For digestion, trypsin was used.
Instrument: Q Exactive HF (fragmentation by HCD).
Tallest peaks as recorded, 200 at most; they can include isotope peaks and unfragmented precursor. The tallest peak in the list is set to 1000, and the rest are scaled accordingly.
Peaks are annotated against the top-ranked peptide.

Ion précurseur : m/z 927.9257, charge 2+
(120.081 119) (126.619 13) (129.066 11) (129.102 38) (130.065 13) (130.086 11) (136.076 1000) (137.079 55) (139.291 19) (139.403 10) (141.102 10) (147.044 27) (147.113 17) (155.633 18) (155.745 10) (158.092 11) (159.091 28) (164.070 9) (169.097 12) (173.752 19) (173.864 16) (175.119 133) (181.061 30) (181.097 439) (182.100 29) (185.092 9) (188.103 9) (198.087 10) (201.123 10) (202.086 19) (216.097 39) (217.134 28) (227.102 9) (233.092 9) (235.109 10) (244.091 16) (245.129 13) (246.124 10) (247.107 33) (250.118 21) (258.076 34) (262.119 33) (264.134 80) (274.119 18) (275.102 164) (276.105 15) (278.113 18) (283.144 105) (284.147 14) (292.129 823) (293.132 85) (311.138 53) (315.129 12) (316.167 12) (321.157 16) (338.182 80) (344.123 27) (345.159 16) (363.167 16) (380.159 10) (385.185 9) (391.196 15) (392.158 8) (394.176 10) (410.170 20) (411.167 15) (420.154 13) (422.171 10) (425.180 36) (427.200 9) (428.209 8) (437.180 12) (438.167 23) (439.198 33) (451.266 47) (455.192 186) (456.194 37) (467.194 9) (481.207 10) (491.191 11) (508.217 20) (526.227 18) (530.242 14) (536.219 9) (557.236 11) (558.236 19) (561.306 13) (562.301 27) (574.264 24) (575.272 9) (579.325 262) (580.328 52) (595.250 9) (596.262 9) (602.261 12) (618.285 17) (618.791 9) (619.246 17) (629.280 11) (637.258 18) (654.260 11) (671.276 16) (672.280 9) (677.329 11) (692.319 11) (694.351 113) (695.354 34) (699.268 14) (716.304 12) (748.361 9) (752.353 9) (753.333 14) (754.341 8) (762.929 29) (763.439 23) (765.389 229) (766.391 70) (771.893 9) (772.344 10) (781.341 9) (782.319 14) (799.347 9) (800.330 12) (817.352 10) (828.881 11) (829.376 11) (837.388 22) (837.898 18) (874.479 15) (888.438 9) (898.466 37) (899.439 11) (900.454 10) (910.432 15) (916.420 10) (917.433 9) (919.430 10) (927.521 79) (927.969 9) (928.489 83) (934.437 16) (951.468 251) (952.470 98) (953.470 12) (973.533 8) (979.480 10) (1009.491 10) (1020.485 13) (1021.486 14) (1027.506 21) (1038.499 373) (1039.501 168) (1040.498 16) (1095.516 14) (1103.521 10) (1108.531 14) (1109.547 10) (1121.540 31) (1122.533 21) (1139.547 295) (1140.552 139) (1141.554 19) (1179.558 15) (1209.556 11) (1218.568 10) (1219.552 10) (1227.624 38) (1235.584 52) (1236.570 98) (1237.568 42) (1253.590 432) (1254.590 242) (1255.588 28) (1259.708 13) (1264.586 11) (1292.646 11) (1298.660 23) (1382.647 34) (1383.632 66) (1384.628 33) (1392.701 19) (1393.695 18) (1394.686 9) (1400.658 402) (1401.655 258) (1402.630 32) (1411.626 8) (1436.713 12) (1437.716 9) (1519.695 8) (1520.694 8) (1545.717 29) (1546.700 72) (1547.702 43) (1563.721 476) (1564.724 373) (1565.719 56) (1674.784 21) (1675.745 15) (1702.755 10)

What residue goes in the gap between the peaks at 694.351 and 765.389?
Gap 71.038: alanine (A), residue mass 71.037.

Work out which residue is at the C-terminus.
Arginine (R)

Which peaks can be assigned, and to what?
175.119: y1 | 338.182: y2 | 451.266: y3 | 579.325: y4 | 694.351: y5 | 765.389: y6 | 951.468: y7 | 1038.499: y8 | 1139.547: y9 | 1253.590: y10 | 1400.658: y11 | 1563.721: y12 | 292.129: b2 | 455.192: b3 | 602.261: b4 | 716.304: b5 | 817.352: b6 | 158.092: y1-NH3 | 321.157: y2-NH3 | 562.301: y4-NH3 | 677.329: y5-NH3 | 748.361: y6-NH3 | 934.437: y7-NH3 | 1020.485: y8-H2O | 1121.540: y9-H2O | 1235.584: y10-H2O | 1236.570: y10-NH3 | 1382.647: y11-H2O | 1383.632: y11-NH3 | 692.319: y11-NH3 2+ | 1545.717: y12-H2O | 1546.700: y12-NH3 | 837.388: y13-H2O 2+ | 274.119: b2-H2O | 275.102: b2-NH3 | 437.180: b3-H2O | 438.167: b3-NH3 | 799.347: b6-H2O | 800.330: b6-NH3 | 264.134: a2 | 427.200: a3 | 574.264: a4 | 188.103: internal-NT-CO | 198.087: internal-NT-H2O | 216.097: internal-NT | 244.091: internal-DQ | 262.119: internal-FN | 283.144: internal-YF-CO | 311.138: internal-YF | 315.129: internal-ADQ | 363.167: internal-FNT | 425.180: internal-YFN | 439.198: internal-QYF | 526.227: internal-YFNT | 120.081: imm F | 136.076: imm Y | 159.091: imm W | 137.079: imm Y iso1 | 276.105: b2-NH3 iso1 | 284.147: internal-YF-CO iso1 | 293.132: b2 iso1 | 456.194: b3 iso1 | 575.272: a4 iso1 | 580.328: y4 iso1 | 695.354: y5 iso1 | 766.391: y6 iso1 | 952.470: y7 iso1 | 953.470: y7 iso2 | 1021.486: y8-H2O iso1 | 1039.501: y8 iso1 | 1040.498: y8 iso2 | 1122.533: y9-H2O iso1 | 1140.552: y9 iso1 | 1141.554: y9 iso2 | 1237.568: y10-NH3 iso1 | 1254.590: y10 iso1 | 1255.588: y10 iso2 | 1384.628: y11-NH3 iso1 | 1401.655: y11 iso1 | 1547.702: y12-NH3 iso1 | 1564.724: y12 iso1 | 1565.719: y12 iso2

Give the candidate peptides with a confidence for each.
YQYFNTSWADQLYR (0.99)

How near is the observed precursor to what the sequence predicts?
With a calculated m/z of 927.9259, the error comes to -0.2 ppm.

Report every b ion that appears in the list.
b2, b3, b4, b5 and b6.